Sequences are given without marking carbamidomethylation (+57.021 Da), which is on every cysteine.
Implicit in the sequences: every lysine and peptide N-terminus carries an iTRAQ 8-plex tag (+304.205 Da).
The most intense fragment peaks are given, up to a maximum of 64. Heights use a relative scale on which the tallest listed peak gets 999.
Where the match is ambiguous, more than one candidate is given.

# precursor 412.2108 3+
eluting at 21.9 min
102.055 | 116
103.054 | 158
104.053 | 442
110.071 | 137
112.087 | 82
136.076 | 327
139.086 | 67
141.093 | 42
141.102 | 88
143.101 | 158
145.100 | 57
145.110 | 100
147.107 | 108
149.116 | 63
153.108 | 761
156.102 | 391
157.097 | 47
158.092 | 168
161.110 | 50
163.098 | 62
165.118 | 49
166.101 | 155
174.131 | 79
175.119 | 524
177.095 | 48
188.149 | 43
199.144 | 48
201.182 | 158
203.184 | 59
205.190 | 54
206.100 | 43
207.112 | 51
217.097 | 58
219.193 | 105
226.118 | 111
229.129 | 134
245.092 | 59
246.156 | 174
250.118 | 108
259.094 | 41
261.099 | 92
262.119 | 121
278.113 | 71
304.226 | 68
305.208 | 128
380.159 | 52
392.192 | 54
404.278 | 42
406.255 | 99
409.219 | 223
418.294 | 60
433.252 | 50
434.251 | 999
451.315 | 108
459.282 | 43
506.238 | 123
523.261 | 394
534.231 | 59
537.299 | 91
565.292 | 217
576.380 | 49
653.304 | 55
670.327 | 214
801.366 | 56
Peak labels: 102.055 imm(E), 104.053 imm(M), 112.087 imm(R-17), 136.076 imm(Y), 158.092 y1-17, 175.119 y1, 229.129 y2-17, 246.156 y2, 250.118 internal NY-28, 262.119 internal FN, 278.113 internal NY, 392.192 y3-17, 406.255 a1, 409.219 y3, 434.251 b1, 506.238 y4-17, 523.261 y4, 537.299 a2, 565.292 b2, 653.304 y5-17, 670.327 y5, 801.366 y6
Likeliest peptide: EMFNYAR - 0.99
PTMs: only the fixed ones | Chemical formula: C48[13C]7H83N14[15N]O15S | Theoretical neutral mass: 1233.6119 Da | Share of listed intensity explained: 53% | Cleavages seen: 6 of 6 | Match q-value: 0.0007 | Order taken from the database: none

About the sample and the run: The peptides come from proteins digested with trypsin. Measurements were performed with Q Exactive as the instrument.